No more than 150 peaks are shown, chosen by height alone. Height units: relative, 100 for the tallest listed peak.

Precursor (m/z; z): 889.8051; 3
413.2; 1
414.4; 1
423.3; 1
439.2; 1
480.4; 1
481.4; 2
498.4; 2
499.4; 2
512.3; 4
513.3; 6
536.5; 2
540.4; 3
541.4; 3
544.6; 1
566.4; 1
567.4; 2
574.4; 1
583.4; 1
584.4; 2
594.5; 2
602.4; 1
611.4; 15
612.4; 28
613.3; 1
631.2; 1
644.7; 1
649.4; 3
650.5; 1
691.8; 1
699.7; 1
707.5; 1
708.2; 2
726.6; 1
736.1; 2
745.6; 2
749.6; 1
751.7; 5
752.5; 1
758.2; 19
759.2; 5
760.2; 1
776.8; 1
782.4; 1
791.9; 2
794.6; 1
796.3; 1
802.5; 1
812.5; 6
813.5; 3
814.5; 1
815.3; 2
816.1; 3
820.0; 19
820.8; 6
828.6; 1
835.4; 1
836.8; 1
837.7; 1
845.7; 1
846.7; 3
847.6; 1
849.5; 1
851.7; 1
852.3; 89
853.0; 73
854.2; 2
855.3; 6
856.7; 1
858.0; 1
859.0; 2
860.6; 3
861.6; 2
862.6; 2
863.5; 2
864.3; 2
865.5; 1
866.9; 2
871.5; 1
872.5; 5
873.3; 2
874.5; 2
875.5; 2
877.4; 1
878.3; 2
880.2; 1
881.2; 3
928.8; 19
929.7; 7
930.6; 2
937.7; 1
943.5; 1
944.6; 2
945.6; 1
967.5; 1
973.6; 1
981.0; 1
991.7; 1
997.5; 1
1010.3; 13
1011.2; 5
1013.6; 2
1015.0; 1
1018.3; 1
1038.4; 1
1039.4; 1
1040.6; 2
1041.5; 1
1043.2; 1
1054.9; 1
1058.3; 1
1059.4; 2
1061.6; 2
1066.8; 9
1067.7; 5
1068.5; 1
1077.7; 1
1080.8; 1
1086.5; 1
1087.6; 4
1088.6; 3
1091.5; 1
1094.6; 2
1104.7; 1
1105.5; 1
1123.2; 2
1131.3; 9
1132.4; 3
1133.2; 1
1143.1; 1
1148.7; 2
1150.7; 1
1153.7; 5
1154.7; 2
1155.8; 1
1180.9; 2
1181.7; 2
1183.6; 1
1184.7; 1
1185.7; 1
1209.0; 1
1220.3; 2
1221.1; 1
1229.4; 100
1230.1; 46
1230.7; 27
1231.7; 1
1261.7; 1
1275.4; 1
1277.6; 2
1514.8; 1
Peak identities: 1087.6 y9; 758.2 y13^2; 928.8 y16^2; 1010.3 y17^2; 1066.8 y18^2; 1131.3 y19^2; 1180.9 y20^2; 1229.4 y21^2; 820.0 y21^3; 852.3 y22^3; 536.5 b5; 649.4 b6; 812.5 b7; 1153.7 b10; 650.5 b6 13C; 813.5 b7 13C; 1088.6 y9 13C; 1154.7 b10 13C
Possible peptides:
1. IPPVELYPEDTPTKPLNAQELFR (99%)
Modified residues: none
Chemical formula: C123H191N29O37
Mass error: -0.8 ppm
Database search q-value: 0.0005
Protein: Peroxiredoxin-5 (CGI_10017617, K1PVC4)
Position in protein: 37-59
Protein's organism: Magallana gigas
Neutral mass: 2666.393 Da
Order taken from the database: P8-D10, T11-K14, P15-R23

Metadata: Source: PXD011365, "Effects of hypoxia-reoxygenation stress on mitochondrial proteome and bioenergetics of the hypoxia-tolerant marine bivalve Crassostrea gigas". Species of origin: Magallana gigas. Sample details: material: gill mitochondria; extract: phosphoprotein-enriched mitochondrial proteins. Enzyme: trypsin. Fragments were measured at unit resolution, so match them within 0.5 m/z.